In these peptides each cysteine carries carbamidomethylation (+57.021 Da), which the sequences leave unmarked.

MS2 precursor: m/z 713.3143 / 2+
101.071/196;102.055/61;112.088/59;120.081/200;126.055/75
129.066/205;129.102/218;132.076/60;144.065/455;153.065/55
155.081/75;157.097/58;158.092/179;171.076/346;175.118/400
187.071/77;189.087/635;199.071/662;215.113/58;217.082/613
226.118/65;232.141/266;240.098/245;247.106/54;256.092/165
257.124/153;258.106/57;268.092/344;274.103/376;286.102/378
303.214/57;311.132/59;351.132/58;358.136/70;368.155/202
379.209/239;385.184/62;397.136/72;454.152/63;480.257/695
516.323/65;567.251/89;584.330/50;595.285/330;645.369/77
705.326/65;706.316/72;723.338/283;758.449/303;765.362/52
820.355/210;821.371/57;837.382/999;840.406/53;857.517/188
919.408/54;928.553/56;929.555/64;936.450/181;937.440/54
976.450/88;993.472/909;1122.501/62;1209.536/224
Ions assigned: 175.12 [y1 +R] | 232.14 [y2 +G] | 379.21 [y3 +F] | 480.26 [y4 +T] | 595.29 [y5 +D] | 723.34 [y6 +Q] | 837.38 [y7 +N] | 936.45 [y8 +V] | 993.47 [y9 +G] | 1122.50 [y10 +E] | 1209.54 [y11 +S] | 217.08 [b2 +DT] | 158.09 [y1-NH3] | 215.11 [y2-NH3] | 705.33 [y6-H2O] | 706.32 [y6-NH3] | 820.36 [y7-NH3] | 976.45 [y9-NH3] | 199.07 [b2-H2O] | 286.10 [b3-H2O] | 189.09 [a2] | 129.10 [int(GV-CO)] | 157.10 [int(GV)] | 187.07 [int(EG)] | 256.09 [int(SEG-H2O)] | 274.10 [int(SEG)] | 358.14 [int(NQD)] | 101.07 [imm. Q] | 102.06 [imm. E] | 112.09 [imm. R-NH3] | 120.08 [imm. F]
Shortlist:
1) DTSEGVNQDTFGR, 0.99
Monoisotopic mass: 1424.6168 Da
Precursor error: -1.9 ppm
Explained intensity: 70%
Bond coverage: 11 of 12
Source protein: Collagen alpha-3(VI) chain (COL6A3, P12111)
Taxon: Homo sapiens
Precursor neutral mass: 1424.614 Da

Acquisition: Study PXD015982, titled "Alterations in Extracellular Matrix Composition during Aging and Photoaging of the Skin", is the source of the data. Sample organism: Homo sapiens. Cleavage enzyme: trypsin. MS/MS acquired on LTQ Orbitrap Velos.